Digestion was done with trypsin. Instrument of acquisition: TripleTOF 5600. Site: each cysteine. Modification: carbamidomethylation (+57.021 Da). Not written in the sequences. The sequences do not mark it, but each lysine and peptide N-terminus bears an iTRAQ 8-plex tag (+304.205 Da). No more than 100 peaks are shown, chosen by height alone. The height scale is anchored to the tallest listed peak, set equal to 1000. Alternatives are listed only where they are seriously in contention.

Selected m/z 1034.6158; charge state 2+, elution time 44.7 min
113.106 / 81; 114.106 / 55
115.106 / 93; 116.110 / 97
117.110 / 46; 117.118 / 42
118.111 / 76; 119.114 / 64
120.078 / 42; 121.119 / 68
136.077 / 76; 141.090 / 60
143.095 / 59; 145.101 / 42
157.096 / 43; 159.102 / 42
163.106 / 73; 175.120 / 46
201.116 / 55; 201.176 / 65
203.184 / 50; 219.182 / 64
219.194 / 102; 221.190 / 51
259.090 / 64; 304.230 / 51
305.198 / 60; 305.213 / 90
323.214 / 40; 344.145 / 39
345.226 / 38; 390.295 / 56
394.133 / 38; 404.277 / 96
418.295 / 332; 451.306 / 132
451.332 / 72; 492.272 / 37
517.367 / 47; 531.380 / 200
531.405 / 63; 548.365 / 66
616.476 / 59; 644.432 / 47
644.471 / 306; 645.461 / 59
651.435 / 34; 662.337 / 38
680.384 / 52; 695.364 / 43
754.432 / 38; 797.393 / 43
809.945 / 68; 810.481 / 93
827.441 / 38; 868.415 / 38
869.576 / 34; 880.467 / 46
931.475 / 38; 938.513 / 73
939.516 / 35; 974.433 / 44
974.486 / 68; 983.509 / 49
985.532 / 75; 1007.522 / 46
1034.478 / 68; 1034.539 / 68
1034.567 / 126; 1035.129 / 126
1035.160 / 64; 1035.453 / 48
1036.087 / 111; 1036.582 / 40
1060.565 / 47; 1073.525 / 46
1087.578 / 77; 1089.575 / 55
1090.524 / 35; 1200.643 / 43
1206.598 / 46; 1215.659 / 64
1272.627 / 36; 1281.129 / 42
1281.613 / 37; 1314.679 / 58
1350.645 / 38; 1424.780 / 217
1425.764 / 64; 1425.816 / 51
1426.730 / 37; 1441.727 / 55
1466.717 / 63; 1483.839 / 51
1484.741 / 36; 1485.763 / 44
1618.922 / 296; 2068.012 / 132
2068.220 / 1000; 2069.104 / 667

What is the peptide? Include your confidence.
1. LLLPQITSAFGGDK (high, 99%)

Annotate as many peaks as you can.
precursor = 2068.220, b1 = 418.295, b3 = 644.471, y11 = 1424.780, b2 = 531.380, reporter = 116.110, reporter = 115.106, tag ion = 305.213, reporter = 113.106, reporter = 118.111, y7 = 985.532, reporter = 121.119, reporter = 119.114, a3 = 616.476, a1 = 390.295, reporter = 114.106, y4 = 680.384, reporter = 117.110, y6-H2O = 880.467, reporter = 117.118, y5 = 827.441, b5 = 869.576

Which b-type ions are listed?
b1, b2, b3 and b5.

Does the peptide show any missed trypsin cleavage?
There are none.

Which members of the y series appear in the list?
y4, y5, y7 and y11.